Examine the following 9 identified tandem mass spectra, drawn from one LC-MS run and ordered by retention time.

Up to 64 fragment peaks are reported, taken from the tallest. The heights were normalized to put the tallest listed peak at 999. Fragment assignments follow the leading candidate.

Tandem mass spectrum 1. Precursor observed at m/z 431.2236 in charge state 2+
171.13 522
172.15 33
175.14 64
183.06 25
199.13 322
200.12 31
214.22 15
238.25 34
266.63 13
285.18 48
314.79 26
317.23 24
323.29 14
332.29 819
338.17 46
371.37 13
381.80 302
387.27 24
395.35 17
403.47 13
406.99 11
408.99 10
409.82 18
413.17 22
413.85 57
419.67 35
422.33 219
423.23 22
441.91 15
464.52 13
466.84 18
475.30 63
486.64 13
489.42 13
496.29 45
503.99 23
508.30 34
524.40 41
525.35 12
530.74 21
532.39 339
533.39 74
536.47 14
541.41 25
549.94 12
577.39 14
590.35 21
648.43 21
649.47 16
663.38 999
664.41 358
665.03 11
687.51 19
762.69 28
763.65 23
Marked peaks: 663.38 = y5 | 332.29 = y5(2+) | 171.13 = a2 | 664.41 = y5 isotope | 532.39 = y4 | 199.13 = b2 | 381.80 = y6(2+) | 422.33 = precursor-H2O(2+) | 533.39 = y4 isotope | 175.14 = y1 | 475.30 = y3 | 338.17 = y2 | 496.29 = a5 | 524.40 = b5 | 387.27 = b4 | 525.35 = b5 isotope
First choice: VVMGHYR
Probability correct: 99%
Close rivals: none
Mods: none; Chemical formula: C38H60N12O9S; Bonds covered: 6 of 6; Protein: 50S ribosomal protein L2, putative (Tb05.27M3.500, Q57Z57); Species: Trypanosoma brucei

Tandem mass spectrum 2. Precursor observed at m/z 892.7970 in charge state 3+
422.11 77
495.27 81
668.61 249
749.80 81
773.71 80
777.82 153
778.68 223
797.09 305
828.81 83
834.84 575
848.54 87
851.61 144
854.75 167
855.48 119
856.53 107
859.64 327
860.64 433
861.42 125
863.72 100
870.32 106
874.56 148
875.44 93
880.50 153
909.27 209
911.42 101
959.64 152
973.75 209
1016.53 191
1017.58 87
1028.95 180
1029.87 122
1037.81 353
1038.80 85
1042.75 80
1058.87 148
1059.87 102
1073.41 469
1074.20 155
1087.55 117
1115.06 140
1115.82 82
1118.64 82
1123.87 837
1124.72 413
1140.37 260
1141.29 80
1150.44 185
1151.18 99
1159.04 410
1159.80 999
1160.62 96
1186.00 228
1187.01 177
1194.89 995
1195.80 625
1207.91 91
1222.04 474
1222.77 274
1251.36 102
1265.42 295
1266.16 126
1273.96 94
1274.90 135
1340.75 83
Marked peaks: 1159.80 = y20(2+) | 1194.89 = y21(2+) | 1123.87 = y19(2+) | 834.84 = y22(3+) | 1222.04 = b22(2+) | 1073.41 = y18(2+) | 1037.81 = y17(2+) | 859.64 = b9 or y14(2+) | 797.09 = y21(3+) | 855.48 = y7 | 911.42 = b17(2+) | 1340.75 = b13 | 773.71 = y20(3+)
First choice: SSIAATAQEVPREPDRIPPTYYSK
Probability correct: 90%
Close rivals: none
Mods: none; Chemical formula: C118H186N32O39; Bonds covered: 9 of 23; Protein: Nitroreductase, putative (Tb07.21H15.90, Q57XU3); Species: Trypanosoma brucei

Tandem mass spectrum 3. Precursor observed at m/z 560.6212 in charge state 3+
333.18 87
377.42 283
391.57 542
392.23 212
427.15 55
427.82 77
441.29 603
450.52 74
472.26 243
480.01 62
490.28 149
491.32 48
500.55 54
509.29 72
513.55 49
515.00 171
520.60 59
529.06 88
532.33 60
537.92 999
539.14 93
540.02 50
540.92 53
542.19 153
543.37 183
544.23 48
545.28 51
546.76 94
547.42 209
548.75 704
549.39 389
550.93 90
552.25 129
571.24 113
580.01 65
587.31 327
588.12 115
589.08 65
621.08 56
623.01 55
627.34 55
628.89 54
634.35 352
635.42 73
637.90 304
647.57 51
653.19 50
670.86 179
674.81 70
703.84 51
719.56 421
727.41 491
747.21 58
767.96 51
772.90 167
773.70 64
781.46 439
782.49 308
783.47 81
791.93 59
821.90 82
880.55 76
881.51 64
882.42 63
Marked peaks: 537.92 = y10(2+) | 391.57 = y7(2+) | 781.46 = y7 | 719.56 = y13(2+) | 634.35 = y6 | 587.31 = y11(2+) | 637.90 = y12(2+) | 377.42 = y3 | 472.26 = y4-H2O | 547.42 = y5 | 515.00 = b9-H2O(2+) | 490.28 = y4 | 880.55 = y8 | 635.42 = y6 isotope | 509.29 = y9(2+) | 491.32 = y4 isotope
First choice: QNYTVGHVFSGLTTR
Probability correct: 99%
Close rivals: none
Mods: none; Chemical formula: C74H114N22O23; Bonds covered: 11 of 14; Protein: Uncharacterized protein (Tb08.28A12.190, Q57WL3); Species: Trypanosoma brucei

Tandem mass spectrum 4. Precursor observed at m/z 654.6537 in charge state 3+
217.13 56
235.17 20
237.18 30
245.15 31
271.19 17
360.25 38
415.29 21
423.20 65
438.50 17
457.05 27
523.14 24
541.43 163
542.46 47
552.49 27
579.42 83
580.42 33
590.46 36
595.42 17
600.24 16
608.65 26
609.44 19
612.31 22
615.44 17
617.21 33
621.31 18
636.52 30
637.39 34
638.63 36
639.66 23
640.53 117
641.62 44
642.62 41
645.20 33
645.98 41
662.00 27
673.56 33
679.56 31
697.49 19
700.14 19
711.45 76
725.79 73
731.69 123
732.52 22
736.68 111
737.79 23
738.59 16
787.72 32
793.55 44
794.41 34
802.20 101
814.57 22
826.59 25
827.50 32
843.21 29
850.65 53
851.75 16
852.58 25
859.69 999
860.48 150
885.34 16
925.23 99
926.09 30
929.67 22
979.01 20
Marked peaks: 859.69 = y15(2+) | 541.43 = y5 | 640.53 = y6 | 736.68 = y13(2+) | 802.20 = y14(2+) | 925.23 = y16(2+) | 711.45 = b12(2+) | 217.13 = a2 | 542.46 = y5 isotope | 641.62 = y6 isotope | 360.25 = b3 | 590.46 = y11(2+) | 245.15 = b2 | 662.00 = b11(2+) | 826.59 = y8 | 612.31 = b10(2+)
First choice: LMDMYESEHSVVPIGVR
Probability correct: 99%
Close rivals: none
Mods: none; Chemical formula: C85H136N22O27S2; Bonds covered: 9 of 16; Protein: Uncharacterized protein (Tb04.2L9.800, Q581S8); Species: Trypanosoma brucei

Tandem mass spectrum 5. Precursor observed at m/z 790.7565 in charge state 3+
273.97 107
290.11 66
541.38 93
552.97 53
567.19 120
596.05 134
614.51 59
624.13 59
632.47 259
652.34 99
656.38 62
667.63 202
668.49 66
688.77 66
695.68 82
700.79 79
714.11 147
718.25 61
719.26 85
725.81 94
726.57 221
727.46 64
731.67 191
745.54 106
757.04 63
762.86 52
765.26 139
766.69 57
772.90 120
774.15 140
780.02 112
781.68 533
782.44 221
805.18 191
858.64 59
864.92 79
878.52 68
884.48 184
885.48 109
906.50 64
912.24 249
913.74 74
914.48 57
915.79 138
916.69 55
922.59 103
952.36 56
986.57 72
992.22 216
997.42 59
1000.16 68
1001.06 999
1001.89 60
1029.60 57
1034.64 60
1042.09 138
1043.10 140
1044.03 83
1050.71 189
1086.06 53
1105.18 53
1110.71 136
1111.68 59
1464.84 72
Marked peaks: 781.68 = b7 | 915.79 = b16(2+) | 567.19 = y10(2+) | 541.38 = y5 | 1464.84 = b13 | 656.38 = y6 | 1034.64 = y9 | 624.13 = y11(2+)
First choice: LGRDEPLTLEIVQHLDAHTGR
Probability correct: 90%
Close rivals: none
Mods: none; Chemical formula: C102H168N32O33; Bonds covered: 7 of 20; Protein: ATP synthase subunit beta, mitochondrial (Tb427.03.1380, Q9GPE9); Species: Trypanosoma brucei

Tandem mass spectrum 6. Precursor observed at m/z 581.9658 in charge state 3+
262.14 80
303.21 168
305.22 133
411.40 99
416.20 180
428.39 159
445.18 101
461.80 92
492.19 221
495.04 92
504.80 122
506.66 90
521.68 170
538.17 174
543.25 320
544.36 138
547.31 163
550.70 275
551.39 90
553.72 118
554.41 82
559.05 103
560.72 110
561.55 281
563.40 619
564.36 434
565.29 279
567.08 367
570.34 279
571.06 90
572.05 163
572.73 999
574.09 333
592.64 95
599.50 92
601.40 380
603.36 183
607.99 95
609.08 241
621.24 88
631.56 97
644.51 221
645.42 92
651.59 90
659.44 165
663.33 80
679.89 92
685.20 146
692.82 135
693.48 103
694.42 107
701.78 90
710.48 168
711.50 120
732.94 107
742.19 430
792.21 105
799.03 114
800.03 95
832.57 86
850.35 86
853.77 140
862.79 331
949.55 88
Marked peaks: 563.40 = y4 | 742.19 = y12(2+) | 601.40 = y9(2+) | 543.25 = b5 | 644.51 = b6 | 416.20 = y3 | 303.21 = y2 | 710.48 = y5 | 544.36 = b5 isotope | 799.03 = y13(2+) | 693.48 = y11(2+) or y5-NH3 | 645.42 = b6 isotope | 262.14 = b2
First choice: FNPALTFDQFFIQR
Probability correct: 99%
Close rivals: none
Mods: none; Chemical formula: C84H118N20O21; Bonds covered: 8 of 13; Protein: Uncharacterized protein (Tb06.4F7.240, Q586A5); Species: Trypanosoma brucei

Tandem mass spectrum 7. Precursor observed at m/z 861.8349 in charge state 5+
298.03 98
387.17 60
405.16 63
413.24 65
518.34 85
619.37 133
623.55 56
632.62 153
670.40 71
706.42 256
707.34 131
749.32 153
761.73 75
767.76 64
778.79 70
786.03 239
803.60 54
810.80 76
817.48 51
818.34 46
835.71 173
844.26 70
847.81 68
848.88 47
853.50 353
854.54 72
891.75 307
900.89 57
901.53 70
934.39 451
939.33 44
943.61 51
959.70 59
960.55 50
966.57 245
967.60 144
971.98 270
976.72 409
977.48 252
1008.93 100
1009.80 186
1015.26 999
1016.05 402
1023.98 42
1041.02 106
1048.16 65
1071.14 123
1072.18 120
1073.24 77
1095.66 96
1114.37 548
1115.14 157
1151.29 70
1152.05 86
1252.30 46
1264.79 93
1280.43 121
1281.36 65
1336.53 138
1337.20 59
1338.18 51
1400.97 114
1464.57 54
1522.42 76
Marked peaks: 1015.26 = b25(3+) | 1114.37 = b28(3+) | 976.72 = b24(3+) | 853.50 = y7 | 706.42 = y6 | 966.57 = y8 | 632.62 = y11(2+) | 967.60 = y8 isotope | 1336.53 = b22(2+) | 619.37 = y5 | 707.34 = y6 isotope | 1071.14 = b27(3+) | 1095.66 = y9 | 1152.05 = b29(3+) | 518.34 = y4 | 854.54 = y7 isotope | 959.70 = b16(2+)
First choice: KLYDEVDTHPYEVSLQILREELQQDPAEIFSTIEEK
Probability correct: 90%
Close rivals: none
Mods: none; Chemical formula: C192H298N46O66; Bonds covered: 10 of 35; Protein: Protein kinase domain-containing protein (Tb10.6k15.1800, Q38AA0); Species: Trypanosoma brucei

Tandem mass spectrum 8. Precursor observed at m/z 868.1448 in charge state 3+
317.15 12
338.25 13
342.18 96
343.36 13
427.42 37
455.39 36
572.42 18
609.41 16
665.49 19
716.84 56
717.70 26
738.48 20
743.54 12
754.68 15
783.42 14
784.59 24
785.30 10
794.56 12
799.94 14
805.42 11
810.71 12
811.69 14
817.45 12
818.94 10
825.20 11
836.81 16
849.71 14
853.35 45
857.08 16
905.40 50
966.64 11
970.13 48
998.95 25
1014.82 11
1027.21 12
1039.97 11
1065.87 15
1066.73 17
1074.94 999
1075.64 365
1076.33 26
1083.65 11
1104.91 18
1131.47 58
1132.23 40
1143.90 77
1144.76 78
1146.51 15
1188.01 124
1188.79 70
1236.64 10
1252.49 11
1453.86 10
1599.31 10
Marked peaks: 1074.94 = y19(2+) | 1188.01 = y21(2+) | 342.18 = b3 | 1131.47 = y20(2+) | 716.84 = y19(3+) | 905.40 = y16(2+) | 427.42 = a4 | 455.39 = b4
First choice: VELLPLEGWIESLDVVTHPLTNK
Probability correct: 90%
Close rivals: none
Mods: none; Chemical formula: C120H192N28O36; Bonds covered: 4 of 22; Protein: Uncharacterized protein (Tb05.6E7.850, Q57U79); Species: Trypanosoma brucei

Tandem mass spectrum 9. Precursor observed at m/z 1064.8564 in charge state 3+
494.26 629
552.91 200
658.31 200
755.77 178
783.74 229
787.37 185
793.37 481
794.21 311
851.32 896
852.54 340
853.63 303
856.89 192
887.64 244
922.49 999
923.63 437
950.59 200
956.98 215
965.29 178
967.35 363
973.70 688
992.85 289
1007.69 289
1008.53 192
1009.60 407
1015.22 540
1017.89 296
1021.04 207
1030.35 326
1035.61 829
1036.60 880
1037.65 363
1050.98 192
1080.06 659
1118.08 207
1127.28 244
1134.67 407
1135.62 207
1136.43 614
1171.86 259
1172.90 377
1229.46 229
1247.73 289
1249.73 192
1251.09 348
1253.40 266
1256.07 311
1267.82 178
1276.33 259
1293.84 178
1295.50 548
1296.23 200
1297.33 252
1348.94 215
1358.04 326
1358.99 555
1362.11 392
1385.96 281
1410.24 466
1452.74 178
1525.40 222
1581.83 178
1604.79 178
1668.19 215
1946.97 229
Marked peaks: 922.49 = y8 | 851.32 = y7 | 1035.61 = y9 | 973.70 = b18(2+) | 494.26 = y4 | 1136.43 = b21(2+) | 793.37 = b15-H2O(2+) | 923.63 = y8 isotope | 1134.67 = y10 | 1030.35 = b19(2+) | 1358.04 = y24(2+) | 1247.73 = y11 | 1385.96 = b26(2+) | 1171.86 = b22(2+) | 1127.28 = b21-H2O(2+) | 1229.46 = b23(2+) or b12 | 1946.97 = y17-NH3 | 1021.04 = b19-H2O(2+) | 1135.62 = y10 isotope | 658.31 = b7-H2O
First choice: DGFGTPTPLEDVC(+57.02)TIVNELVLADLEAM(+15.99)EK
Probability correct: 90%
Close rivals: none
Mods: carbamidomethylation on C13 and oxidation on M27; Chemical formula: C138H222N32O50S2; Bonds covered: 8 of 28; Protein: GTP binding protein, putative (28H13.470, Q586V0); Species: Trypanosoma brucei

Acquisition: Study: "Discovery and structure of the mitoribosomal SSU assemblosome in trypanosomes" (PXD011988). Origin (species): Trypanosoma brucei brucei TREU927. Sample details: strain: TREU927; material: affinity-purified mitoribosomal small subunit assembly intermediate. Digestion was done with trypsin. The instrument was LTQ Orbitrap Elite. Low-resolution MS/MS; allow 0.5 m/z on fragment masses.